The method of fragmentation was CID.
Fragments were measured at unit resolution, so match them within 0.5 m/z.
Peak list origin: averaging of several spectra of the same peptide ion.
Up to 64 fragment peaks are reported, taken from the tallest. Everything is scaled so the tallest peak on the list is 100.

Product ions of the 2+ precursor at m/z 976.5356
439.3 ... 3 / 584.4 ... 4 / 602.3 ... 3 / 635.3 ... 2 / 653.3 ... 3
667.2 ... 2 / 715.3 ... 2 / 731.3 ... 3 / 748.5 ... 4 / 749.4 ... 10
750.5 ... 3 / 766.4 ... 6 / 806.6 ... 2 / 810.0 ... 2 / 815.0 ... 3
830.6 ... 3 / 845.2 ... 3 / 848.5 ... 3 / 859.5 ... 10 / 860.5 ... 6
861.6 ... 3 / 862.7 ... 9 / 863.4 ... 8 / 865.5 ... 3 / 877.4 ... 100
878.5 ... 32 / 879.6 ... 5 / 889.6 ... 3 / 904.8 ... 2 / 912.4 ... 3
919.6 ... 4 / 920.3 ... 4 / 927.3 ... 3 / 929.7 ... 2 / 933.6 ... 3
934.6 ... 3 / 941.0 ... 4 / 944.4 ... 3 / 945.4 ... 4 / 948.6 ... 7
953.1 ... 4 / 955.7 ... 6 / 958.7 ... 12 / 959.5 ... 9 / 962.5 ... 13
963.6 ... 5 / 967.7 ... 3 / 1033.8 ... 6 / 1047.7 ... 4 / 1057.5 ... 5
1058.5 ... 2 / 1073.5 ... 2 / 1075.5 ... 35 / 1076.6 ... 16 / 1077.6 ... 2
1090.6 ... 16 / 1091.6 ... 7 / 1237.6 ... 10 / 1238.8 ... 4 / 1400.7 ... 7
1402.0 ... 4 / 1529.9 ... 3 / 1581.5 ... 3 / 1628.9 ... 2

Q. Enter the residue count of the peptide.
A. It contains 18 residues.

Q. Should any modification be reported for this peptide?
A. No modifications to list.

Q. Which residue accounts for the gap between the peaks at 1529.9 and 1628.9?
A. With a residue mass of 99.1, valine (V) matches the gap of 99.0.

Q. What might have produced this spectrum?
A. IPIVEYFGGVPPVNVSHK, 99%

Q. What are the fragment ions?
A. 877.4 (y(8)); 1075.5 (b(10)); 878.5 (y(8)+i); 1076.6 (b(10)+i); 1090.6 (y(11)); 958.7 (y(9)-18 or b(9)-18); 859.5 (y(8)-18); 1237.6 (y(12)); 862.7 (b(7) or y(16)-18(2+)); 1400.7 (y(13)); 1091.6 (y(11)+i); 1057.5 (b(10)-18); 919.6 (b(8)); 584.4 (y(5)); 815.0 (y(15)(2+)); 967.7 (parent-18(2+)); 1529.9 (y(14)); 1073.5 (y(11)-17); 1058.5 (b(10)-18+i); 715.3 (b(6)); 1628.9 (y(15))

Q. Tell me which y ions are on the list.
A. y5, y8, y11, y12, y13, y14 and y15.

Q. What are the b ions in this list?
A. b6, b8 and b10.

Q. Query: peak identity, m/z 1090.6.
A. mz=1090.6; ion=y(11); description=the last 11 residues (GGVPPVNVSHK), charge 1+